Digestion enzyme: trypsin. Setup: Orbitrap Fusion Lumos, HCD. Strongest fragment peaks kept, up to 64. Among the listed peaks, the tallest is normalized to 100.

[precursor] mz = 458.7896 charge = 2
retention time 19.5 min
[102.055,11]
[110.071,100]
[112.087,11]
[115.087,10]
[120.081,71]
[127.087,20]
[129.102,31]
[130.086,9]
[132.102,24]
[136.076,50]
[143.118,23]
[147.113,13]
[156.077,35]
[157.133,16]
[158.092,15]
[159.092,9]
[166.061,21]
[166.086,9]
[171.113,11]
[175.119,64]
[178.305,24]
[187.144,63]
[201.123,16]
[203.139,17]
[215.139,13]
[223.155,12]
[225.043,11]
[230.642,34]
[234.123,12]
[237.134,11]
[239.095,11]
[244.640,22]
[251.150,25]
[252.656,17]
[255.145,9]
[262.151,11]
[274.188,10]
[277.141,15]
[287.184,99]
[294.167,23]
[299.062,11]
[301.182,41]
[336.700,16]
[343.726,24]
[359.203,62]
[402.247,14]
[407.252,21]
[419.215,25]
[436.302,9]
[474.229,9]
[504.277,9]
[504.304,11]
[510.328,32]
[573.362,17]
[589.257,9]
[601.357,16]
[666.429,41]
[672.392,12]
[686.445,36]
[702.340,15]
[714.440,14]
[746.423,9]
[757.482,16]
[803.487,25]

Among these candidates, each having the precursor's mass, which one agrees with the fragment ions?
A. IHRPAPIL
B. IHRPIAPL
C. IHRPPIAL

C
Matched fragment ions of the b and y series: 11 for A, 9 for B and 13 for C.

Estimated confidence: very high, 99%
Ions assigned: {"110.071": "immonium H", "112.087": "immonium R-NH3", "132.102": "y1", "203.139": "y2", "223.155": "a2", "251.150": "b2", "252.656": "b4 2+", "301.182": "b5 2+", "402.247": "y7 2+", "407.252": "b3", "504.304": "b4", "510.328": "y5", "573.362": "a5", "601.357": "b5", "666.429": "y6", "686.445": "a6", "714.440": "b6", "803.487": "y7"}